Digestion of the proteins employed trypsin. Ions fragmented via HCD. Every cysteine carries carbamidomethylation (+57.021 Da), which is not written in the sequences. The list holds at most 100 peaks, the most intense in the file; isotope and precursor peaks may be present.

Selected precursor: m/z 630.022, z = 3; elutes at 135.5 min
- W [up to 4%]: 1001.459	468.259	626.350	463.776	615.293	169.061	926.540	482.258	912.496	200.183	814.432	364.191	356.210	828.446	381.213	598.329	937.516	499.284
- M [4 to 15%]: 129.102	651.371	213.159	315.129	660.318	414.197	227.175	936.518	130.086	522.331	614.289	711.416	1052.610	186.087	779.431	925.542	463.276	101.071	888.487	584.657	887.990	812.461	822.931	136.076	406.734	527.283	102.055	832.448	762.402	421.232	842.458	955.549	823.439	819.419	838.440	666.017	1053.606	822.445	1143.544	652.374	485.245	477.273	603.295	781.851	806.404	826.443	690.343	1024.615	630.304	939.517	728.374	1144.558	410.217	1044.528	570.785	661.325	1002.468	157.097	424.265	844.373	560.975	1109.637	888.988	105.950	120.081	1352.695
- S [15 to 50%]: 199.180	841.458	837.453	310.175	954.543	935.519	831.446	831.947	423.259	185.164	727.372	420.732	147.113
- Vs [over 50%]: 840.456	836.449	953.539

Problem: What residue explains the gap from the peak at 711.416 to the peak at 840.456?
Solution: The distance between the peaks is 129.040, which fits the residue mass of glutamate (E), 129.043.

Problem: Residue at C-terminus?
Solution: K = lysine.

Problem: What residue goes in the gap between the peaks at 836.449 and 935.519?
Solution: The separation is 99.070, consistent with valine (V) at residue mass 99.068.

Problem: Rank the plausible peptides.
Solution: IIQRAEELVGQEVLYK
How sure: very high, 99%
Other contenders: n/a

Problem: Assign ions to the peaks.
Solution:
* 101.071 = immonium Q
* 102.055 = immonium E
* 129.102 = y_1-H2O
* 130.086 = y_1-NH3
* 136.076 = immonium Y
* 147.113 = y_1
* 157.097 = internal VG
* 185.164 = internal LV-CO
* 186.087 = internal GQ
* 199.180 = a_2
* 200.183 = a_2 isotope
* 213.159 = internal LV
* 227.175 = b_2
* 310.175 = y_2
* 315.129 = internal GQE
* 356.210 = b_6 2+
* 381.213 = y_6-H2O 2+
* 410.217 = y_7-NH3 2+
* 414.197 = internal VGQE
* 420.732 = b_7 2+
* 421.232 = b_7 2+ isotope
* 423.259 = y_3
* 424.265 = y_3 isotope
* 468.259 = y_8 2+
* 477.273 = b_8 2+
* 485.245 = internal QRAE
* 522.331 = y_4
* 651.371 = y_5
* 652.374 = y_5 isotope
* 711.416 = b_6
* 762.402 = y_6-NH3
* 779.431 = y_6
* 812.461 = a_7
* 819.419 = y_7-NH3
* 822.445 = b_7-H2O
* 822.931 = y_14-NH3 2+
* 823.439 = y_14-NH3 2+ isotope
* 831.446 = y_14 2+
* 831.947 = y_14 2+ isotope
* 832.448 = y_14 2+ 2nd isotope
* 836.449 = y_7
* 837.453 = y_7 isotope
* 840.456 = b_7
* 841.458 = b_7 isotope
* 842.458 = b_7 2nd isotope
* 887.990 = y_15 2+
* 888.487 = y_15 2+ isotope
* 888.988 = y_15 2+ 2nd isotope
* 925.542 = a_8
* 926.540 = a_8 isotope
* 935.519 = y_8
* 936.518 = y_8 isotope
* 937.516 = y_8 2nd isotope
* 953.539 = b_8
* 954.543 = b_8 isotope
* 955.549 = b_8 2nd isotope
* 1024.615 = a_9
* 1052.610 = b_9
* 1053.606 = b_9 isotope
* 1109.637 = b_10

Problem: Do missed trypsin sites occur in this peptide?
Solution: 1: after R4.

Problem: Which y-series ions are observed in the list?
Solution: y1, y2, y3, y4, y5, y6, y7, y8, y14 and y15.

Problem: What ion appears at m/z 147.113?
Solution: The peak at m/z 147.113 is the ion y_1, which here means the last residue (K), charge 1+.